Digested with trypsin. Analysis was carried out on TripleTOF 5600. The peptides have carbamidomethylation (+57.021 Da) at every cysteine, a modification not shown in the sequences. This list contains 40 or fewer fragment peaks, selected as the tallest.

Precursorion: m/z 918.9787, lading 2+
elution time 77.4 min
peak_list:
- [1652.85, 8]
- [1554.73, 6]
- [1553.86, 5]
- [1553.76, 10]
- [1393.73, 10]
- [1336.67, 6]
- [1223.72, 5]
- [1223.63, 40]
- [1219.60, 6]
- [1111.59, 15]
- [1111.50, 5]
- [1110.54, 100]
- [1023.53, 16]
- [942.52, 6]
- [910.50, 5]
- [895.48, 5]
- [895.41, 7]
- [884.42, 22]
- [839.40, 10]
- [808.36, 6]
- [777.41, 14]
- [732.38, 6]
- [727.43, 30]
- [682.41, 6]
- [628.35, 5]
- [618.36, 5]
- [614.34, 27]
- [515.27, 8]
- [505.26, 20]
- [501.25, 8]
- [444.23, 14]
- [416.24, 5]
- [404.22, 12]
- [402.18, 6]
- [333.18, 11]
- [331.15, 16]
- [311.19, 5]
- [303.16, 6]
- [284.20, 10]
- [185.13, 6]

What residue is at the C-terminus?
Lysine (K)

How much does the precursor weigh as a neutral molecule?
That works out to 1835.943 Da: (m/z − 1.00728) × 2.

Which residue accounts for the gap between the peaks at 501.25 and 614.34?
The spacing comes out at 113.09. That corresponds to leucine or isoleucine (L/I), residue mass 113.08.

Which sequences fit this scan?
1. IAVCGLISQYNLTAGEK (prob. 99%)

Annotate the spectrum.
284.20 -> b3; 333.18 -> y3; 404.22 -> y4; 444.23 -> b4; 501.25 -> b5; 505.26 -> y5; 614.34 -> b6; 618.36 -> y6; 727.43 -> b7; 732.38 -> y7; 942.52 -> b9; 1110.54 -> y10; 1219.60 -> b11; 1223.63 -> y11; 1393.73 -> y13; 1553.76 -> y14; 1652.85 -> y15